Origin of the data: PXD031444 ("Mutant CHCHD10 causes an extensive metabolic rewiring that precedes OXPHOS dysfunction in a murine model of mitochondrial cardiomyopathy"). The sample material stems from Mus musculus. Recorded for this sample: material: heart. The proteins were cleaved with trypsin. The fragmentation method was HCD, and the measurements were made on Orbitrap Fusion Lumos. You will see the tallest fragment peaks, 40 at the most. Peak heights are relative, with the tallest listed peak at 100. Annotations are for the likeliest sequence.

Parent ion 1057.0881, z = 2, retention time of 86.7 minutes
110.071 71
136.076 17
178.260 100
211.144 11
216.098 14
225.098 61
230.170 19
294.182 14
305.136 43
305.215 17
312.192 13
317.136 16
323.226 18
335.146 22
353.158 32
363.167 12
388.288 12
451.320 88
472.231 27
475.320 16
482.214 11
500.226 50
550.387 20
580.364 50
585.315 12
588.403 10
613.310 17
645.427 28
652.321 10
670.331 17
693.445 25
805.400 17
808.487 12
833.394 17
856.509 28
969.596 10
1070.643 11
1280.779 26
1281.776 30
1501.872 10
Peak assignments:
451.32 y1
580.36 y2
693.45 y3
856.51 y4
969.60 y5
1070.64 y6
1280.78 y8
225.10 b2
353.16 b3
500.23 b4
613.31 b5
670.33 b6
833.39 b7
335.15 b3-18
482.21 b4-18
652.32 b6-18
472.23 a4
585.32 a5
805.40 a7
211.14 int. PI
216.10 int. SQ
294.18 int. PIT-18
312.19 int. PIT
363.17 int. SQF
110.07 Imm-H
136.08 Imm-Y
305.22 tag ion
1281.78 y8+i
Match: HSQFIGYPITLYLEK[+304.2071], 0.99
Modifications: a TMTpro tag on K15; Share of listed intensity explained: 71%; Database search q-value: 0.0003; From protein: Heat shock protein HSP 90-beta (Hsp90ab1, P11499); Protein positions: 205-219